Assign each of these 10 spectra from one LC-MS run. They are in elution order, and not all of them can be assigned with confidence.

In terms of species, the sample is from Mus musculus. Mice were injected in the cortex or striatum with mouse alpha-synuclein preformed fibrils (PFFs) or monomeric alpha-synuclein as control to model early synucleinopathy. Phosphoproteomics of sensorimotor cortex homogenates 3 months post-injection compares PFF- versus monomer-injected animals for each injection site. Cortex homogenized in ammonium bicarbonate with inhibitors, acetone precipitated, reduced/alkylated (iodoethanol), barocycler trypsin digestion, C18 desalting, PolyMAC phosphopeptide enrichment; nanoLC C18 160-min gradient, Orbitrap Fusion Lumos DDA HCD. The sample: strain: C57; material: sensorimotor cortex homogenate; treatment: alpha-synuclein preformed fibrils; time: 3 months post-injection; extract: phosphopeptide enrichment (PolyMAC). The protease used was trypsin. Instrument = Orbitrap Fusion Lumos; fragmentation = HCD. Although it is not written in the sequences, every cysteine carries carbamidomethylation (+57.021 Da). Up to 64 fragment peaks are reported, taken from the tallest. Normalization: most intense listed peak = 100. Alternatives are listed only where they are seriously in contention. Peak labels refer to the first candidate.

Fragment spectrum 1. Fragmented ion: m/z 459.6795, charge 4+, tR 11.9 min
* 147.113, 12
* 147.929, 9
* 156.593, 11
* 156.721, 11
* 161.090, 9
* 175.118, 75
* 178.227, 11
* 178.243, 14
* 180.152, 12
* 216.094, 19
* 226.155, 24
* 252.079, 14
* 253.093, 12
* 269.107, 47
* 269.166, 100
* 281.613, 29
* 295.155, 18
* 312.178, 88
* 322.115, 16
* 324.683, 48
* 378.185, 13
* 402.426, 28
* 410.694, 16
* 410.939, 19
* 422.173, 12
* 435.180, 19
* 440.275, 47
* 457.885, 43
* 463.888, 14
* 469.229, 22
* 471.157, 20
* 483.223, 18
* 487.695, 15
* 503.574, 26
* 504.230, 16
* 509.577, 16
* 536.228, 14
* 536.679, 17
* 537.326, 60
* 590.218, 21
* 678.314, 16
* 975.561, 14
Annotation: 175.118 [y1 +R], 312.178 [y2 +H], 156.593 [y2^2], 440.275 [y3 +K], 537.326 [y4 +P], 269.166 [y4^2], 269.107 [b2 +MH], 295.155 [y2-17], 324.683 [y5-18^2], 469.229 [y8-98^2], 590.218 [b5-98], 536.679 [b9-98^2], 435.180 [parent-98^4], 226.155 [internal PK], 253.093 [internal HD]
Hits: {"MHDS(+79.97)HLSS(+79.97)DEPKHR": 0.45, "MHDS(+79.97)HLS(+79.97)SDEPKHR": 0.40, "MHDSHLS(+79.97)S(+79.97)DEPKHR": 0.15}
The fragments leave the site open.

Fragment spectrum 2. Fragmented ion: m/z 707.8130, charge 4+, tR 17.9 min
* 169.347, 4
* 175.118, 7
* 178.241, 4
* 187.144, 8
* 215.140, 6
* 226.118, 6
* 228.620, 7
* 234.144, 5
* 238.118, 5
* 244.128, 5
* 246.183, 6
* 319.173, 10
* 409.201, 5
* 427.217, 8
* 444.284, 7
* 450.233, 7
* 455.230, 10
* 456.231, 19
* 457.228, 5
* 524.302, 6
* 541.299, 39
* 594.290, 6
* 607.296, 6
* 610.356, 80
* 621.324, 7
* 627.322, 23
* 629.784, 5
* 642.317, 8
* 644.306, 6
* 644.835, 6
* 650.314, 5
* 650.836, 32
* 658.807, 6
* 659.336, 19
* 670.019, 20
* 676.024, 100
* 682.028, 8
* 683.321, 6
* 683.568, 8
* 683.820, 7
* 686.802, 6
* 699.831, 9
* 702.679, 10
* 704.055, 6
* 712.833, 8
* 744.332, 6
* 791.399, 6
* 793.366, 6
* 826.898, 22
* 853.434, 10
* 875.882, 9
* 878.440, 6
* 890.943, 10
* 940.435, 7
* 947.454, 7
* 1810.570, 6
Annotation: none
Hits: not identified

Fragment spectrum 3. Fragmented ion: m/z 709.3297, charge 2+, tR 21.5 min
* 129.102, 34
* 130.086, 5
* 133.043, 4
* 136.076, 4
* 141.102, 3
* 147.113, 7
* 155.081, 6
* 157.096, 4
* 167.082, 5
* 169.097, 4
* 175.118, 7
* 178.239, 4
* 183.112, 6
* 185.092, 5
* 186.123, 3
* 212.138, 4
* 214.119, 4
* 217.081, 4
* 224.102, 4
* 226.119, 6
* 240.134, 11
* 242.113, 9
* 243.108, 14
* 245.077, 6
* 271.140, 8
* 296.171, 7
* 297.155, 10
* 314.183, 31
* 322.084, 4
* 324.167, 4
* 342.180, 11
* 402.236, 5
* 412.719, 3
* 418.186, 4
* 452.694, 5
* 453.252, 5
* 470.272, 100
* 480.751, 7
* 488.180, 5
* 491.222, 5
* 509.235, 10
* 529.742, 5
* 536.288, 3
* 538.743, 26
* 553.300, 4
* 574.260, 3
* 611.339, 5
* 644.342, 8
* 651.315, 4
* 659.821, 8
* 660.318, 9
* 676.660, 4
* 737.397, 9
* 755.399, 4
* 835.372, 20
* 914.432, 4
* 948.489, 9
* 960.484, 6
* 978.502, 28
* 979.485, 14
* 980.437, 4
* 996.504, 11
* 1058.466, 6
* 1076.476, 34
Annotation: 175.118 [y1 +R], 470.272 [y4 +PPT], 835.372 [y7 +PST(+79.97)], 418.186 [y7^2], 1076.476 [y10 +PGS], 538.743 [y10^2], 574.260 [y11^2 +A], 214.119 [b3 +GGV], 271.140 [b4 +G], 342.180 [b5 +A], 737.397 [y7-98], 412.719 [y8-98^2], 978.502 [y10-98], 1058.466 [y10-18], 529.742 [y10-18^2], 324.167 [b5-18], 186.123 [a3], 314.183 [a5], 129.102 [internal GV-28], 141.102 [internal AP-28], 155.081 [internal PG], 157.096 [internal GV], 167.082 [internal SP-18], 169.097 [internal AP], 185.092 [internal SP], 224.102 [internal PGS-18], 226.119 [internal GAP], 242.113 [internal PGS]
Hits: {"GGVGAPGSPST(+79.97)PPTR": 0.70, "GGVGAPGSPS(+79.97)TPPTR": 0.15, "GGVGAPGS(+79.97)PSTPPTR": 0.10}
The fragments leave the site open.

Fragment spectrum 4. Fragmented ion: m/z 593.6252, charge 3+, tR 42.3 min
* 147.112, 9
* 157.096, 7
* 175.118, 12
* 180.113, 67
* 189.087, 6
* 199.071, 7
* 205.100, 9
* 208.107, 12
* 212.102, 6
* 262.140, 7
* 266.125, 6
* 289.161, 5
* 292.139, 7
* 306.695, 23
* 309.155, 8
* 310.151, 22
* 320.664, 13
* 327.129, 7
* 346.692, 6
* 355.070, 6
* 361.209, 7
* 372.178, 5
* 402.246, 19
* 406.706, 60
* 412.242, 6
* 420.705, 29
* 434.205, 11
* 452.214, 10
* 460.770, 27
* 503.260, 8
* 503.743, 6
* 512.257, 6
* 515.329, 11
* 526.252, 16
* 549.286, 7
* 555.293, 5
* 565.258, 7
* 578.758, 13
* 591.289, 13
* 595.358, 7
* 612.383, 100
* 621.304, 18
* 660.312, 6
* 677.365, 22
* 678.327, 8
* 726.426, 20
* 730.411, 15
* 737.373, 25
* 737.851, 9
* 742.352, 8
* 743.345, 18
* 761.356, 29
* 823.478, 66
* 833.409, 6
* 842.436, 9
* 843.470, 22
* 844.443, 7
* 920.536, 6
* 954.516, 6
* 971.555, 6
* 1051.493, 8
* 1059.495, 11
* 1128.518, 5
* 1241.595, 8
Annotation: 175.118 [y1 +R], 289.161 [y2 +N], 402.246 [y3 +L], 515.329 [y4 +L], 612.383 [y5 +P], 306.695 [y5^2], 726.426 [y6 +N], 823.478 [y7 +P], 412.242 [y7^2], 920.536 [y8 +P], 460.770 [y8^2], 310.151 [b3 +ATH], 591.289 [b6 +PPS], 678.327 [b7 +S], 595.358 [y5-17], 292.139 [b3-18], 660.312 [b7-18], 761.356 [b8-98], 212.102 [internal PN], 309.155 [internal PPN]
Hits: {"ATHPPSST(+79.97)PPNPLLNR": 0.75, "ATHPPSS(+79.97)TPPNPLLNR": 0.20}
The fragments leave the site open.

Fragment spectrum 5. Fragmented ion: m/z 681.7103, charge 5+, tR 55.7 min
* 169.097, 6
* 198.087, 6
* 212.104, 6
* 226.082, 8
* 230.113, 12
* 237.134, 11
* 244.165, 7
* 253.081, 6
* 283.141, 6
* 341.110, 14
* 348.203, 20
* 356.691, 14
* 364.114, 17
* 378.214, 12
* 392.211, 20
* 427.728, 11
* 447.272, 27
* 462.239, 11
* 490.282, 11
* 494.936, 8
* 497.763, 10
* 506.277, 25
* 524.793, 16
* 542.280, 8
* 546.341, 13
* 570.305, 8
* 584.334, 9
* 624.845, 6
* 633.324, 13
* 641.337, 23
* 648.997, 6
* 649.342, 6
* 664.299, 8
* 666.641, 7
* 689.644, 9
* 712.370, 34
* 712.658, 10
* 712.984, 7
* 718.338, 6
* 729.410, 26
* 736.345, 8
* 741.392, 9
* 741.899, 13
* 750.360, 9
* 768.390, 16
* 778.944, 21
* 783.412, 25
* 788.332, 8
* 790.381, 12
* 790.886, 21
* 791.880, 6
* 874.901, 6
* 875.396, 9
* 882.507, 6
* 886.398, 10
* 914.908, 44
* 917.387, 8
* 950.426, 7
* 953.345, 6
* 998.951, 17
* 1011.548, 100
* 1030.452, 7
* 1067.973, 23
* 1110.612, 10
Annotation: 788.332 [y6], 1030.452 [y8 +LE], 736.345 [y12^2], 886.398 [y16^2], 914.908 [y17^2 +G], 950.426 [y18^2 +A], 998.951 [y19^2 +P], 570.305 [b6], 641.337 [b7 +A], 712.370 [b8 +A], 356.691 [b8^2], 783.412 [b9 +A], 392.211 [b9^2], 427.728 [b10^2 +A], 237.134 [b2-17], 462.239 [b11-98^2], 497.763 [b12-98^2], 768.390 [b19-98^2], 212.104 [internal AAS-18], 230.113 [internal AAS], 283.141 [internal PAGG]
Hits: {"RPAASSAAAAS(+79.97)AAASSPAGGGGEAQELLEHCGVCR": 0.40, "RPAASSAAAASAAASS(+79.97)PAGGGGEAQELLEHCGVCR": 0.40, "RPAASSAAAASAAAS(+79.97)SPAGGGGEAQELLEHCGVCR": 0.10}
The fragments leave the site open.

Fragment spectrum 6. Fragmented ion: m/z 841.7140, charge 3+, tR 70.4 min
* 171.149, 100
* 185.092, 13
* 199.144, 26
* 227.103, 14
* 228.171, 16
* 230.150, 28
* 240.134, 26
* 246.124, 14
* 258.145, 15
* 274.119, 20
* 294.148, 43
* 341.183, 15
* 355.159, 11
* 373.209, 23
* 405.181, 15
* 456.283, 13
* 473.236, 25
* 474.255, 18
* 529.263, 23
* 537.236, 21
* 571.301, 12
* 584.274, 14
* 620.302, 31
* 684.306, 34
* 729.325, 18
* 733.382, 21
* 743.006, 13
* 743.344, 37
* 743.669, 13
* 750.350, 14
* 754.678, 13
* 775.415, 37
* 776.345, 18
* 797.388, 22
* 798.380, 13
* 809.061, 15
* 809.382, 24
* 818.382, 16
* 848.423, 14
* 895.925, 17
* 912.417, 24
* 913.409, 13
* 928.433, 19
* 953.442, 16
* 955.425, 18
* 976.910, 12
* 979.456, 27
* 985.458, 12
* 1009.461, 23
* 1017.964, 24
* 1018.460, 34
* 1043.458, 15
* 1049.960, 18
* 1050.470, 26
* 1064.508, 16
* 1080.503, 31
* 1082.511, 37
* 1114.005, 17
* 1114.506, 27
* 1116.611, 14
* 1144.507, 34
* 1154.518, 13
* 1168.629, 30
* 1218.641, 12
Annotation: 294.148 [y2 +M(+15.99)K], 537.236 [y4 +NE], 684.306 [y5 +F], 797.388 [y6 +I], 912.417 [y7 +D], 1043.458 [y8 +M], 1144.507 [y9 +T], 976.910 [y16^2], 199.144 [b2 +VV], 456.283 [b4 +KE], 571.301 [b5 +D], 230.150 [y2-64], 405.181 [y3-18], 473.236 [y4-64], 620.302 [y5-64], 979.456 [y8-64], 1080.503 [y9-64], 1049.960 [y18-98^2], 1114.005 [y19-98^2], 171.149 [a2], 809.061 [parent-98^3], 1050.470 [y18-98^2 13C], 1114.506 [y19-98^2 13C]
Hits: {"VVKEDGVMS(+79.97)PEKTMDIFNEM(+15.99)K": 0.98}

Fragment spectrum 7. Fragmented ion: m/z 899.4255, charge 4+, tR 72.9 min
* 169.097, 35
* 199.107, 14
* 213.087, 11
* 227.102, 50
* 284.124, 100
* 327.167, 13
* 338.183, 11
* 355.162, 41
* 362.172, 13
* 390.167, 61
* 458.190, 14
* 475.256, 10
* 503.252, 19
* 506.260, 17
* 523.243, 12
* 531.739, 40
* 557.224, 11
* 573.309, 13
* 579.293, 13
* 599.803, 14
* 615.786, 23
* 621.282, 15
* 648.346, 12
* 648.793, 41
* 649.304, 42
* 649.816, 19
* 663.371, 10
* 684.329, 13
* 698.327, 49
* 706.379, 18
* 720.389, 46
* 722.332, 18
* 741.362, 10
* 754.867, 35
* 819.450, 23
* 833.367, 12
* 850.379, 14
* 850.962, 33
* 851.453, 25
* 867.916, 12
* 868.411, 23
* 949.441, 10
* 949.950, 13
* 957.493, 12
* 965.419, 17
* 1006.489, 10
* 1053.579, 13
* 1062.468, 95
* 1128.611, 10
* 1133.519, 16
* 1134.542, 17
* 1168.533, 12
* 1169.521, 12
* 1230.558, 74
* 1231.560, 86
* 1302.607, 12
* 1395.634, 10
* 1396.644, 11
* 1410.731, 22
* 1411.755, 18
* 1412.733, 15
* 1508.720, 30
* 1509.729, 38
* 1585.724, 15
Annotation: 506.260 [y5], 621.282 [y6 +D], 722.332 [y7 +T], 850.379 [y8 +Q], 965.419 [y9 +D], 1062.468 [y10 +P], 531.739 [y10^2], 1133.519 [y11 +A], 1230.558 [y12 +P], 615.786 [y12^2], 338.183 [b3 +SLH], 1168.533 [b11], 648.793 [b12^2 +Q], 1395.634 [b13 +V], 698.327 [b13^2], 1508.720 [b14 +L], 754.867 [b14^2], 867.916 [b16^2 +PE], 949.441 [b17^2 +Y], 833.367 [y8-17], 579.293 [b6-98], 599.803 [b12-98^2], 1410.731 [b14-98], 284.124 [internal PAD], 355.162 [internal PADA], 390.167 [internal PEY], 503.252 [internal LPEY], 557.224 [internal PDQTD], 868.411 [b16^2 13C], 949.950 [b17^2 13C], 1231.560 [y12 13C], 1396.644 [b13 13C], 1509.729 [b14 13C]
Hits: {"SLHTAS(+79.97)PSHGIQVLPEYLPADAPAPDQTDSSGQK": 0.65, "SLHT(+79.97)ASPSHGIQVLPEYLPADAPAPDQTDSSGQK": 0.20, "none of these": 0.15}
The fragments leave the site open.

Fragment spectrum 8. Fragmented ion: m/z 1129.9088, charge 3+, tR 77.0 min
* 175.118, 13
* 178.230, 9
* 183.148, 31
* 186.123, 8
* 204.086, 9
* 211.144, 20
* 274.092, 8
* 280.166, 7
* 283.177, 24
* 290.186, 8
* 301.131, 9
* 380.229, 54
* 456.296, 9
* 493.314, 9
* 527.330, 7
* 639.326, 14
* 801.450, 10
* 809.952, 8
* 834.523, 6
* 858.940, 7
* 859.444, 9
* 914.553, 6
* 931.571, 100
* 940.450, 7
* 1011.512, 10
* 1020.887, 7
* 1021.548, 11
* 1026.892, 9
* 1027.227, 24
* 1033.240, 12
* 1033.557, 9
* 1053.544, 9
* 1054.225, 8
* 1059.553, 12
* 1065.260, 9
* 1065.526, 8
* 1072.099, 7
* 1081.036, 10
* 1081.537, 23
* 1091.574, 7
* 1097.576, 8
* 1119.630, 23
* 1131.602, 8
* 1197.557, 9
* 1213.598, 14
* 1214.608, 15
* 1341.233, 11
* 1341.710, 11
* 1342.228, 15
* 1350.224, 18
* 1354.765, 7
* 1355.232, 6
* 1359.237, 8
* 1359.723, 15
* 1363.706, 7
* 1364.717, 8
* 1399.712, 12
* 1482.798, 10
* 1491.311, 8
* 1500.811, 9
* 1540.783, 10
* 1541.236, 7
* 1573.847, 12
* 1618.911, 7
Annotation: 175.118 [y1 +R], 456.296 [y4 +PLA], 527.330 [y5 +A], 834.523 [y8 +PPI], 931.571 [y9 +P], 858.940 [y16^2], 1540.783 [y29^2], 211.144 [b2 +LP], 493.314 [b5 +PGK], 914.553 [y9-17], 1081.537 [y10-17], 1618.911 [y16-98], 809.952 [y16-98^2], 290.186 [b3-18], 1573.847 [b16-98], 183.148 [a2], 283.177 [internal PGK], 380.229 [internal PPGK], 859.444 [y16^2 13C]
Hits: {"LPPGKPGVGDVSRPFS(+79.97)PPIHSSS(+79.97)PPPIAPLAR": 0.40, "LPPGKPGVGDVSRPFS(+79.97)PPIHS(+79.97)SSPPPIAPLAR": 0.30, "LPPGKPGVGDVSRPFS(+79.97)PPIHSS(+79.97)SPPPIAPLAR": 0.10, "none of these": 0.20}
The fragments leave the site open.

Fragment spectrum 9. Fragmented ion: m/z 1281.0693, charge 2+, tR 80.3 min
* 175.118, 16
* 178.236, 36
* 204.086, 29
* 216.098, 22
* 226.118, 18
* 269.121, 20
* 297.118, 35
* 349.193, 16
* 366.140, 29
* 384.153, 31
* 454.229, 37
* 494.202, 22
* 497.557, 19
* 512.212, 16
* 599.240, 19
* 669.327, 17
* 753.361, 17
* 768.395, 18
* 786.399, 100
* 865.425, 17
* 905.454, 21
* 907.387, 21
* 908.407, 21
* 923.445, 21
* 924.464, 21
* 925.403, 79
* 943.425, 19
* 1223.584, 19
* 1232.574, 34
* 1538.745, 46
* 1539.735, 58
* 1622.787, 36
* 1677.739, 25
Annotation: 786.399 [y8], 923.445 [y9 +H], 1538.745 [y14], 297.118 [b4], 384.153 [b5 +S], 512.212 [b6 +Q], 599.240 [b7 +S], 768.395 [y8-18], 905.454 [y9-18], 366.140 [b5-18], 494.202 [b6-18], 925.403 [b10-98], 1677.739 [b16-98], 269.121 [a4], 216.098 [internal SQ], 454.229 [internal PLGAD]
Hits: {"(-17.03)-QGGASQSDKT(+79.97)PEELFHPLGADSQV": 0.70, "(-17.03)-QGGASQS(+79.97)DKTPEELFHPLGADSQV": 0.20, "none of these": 0.10}
The fragments leave the site open.

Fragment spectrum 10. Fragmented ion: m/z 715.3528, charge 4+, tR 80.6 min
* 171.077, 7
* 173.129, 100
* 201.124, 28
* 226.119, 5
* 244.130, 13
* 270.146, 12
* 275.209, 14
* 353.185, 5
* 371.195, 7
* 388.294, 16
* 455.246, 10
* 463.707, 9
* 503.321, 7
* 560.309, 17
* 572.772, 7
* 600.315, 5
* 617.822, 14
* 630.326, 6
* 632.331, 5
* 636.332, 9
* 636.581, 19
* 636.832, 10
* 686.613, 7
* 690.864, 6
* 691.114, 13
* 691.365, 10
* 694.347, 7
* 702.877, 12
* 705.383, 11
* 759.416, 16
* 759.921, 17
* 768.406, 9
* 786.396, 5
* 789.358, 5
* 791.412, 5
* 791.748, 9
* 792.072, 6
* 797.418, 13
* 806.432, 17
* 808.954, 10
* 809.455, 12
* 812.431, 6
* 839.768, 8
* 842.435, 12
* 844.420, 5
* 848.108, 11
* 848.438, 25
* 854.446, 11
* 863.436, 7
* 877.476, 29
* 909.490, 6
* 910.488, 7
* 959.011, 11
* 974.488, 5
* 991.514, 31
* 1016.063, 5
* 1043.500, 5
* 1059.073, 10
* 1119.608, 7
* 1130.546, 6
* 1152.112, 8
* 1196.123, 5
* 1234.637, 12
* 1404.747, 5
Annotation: 275.209 [y2 +KK], 388.294 [y3 +I], 503.321 [y4 +D], 705.383 [y6 +SD], 806.432 [y7 +T], 877.476 [y8 +A], 991.514 [y9 +N], 1119.608 [y10 +K], 560.309 [y10^2], 1234.637 [y11 +D], 617.822 [y11^2], 1404.747 [y13 +GL], 702.877 [y13^2], 759.416 [y14^2 +L], 808.954 [y15^2 +V], 959.011 [y17^2 +YH], 1059.073 [y19^2 +SL], 1152.112 [y21^2 +GE], 768.406 [y21^3], 797.418 [y22^3 +S], 201.124 [b2 +SL], 974.488 [y9-17], 270.146 [b3-98], 371.195 [b4-98], 844.420 [b9-98], 572.772 [b11-98^2], 173.129 [a2], 690.864 [parent-98^4], 244.130 [internal DK], 691.114 [parent-98^4 13C], 691.365 [parent-98^4 13C2], 759.921 [y14^2 13C], 809.455 [y15^2 13C]
Hits: {"SLS(+79.97)TSGESLYHVLGLDKNATSDDIKK": 0.70, "SLSTS(+79.97)GESLYHVLGLDKNATSDDIKK": 0.15, "SLST(+79.97)SGESLYHVLGLDKNATSDDIKK": 0.10}
The fragments leave the site open.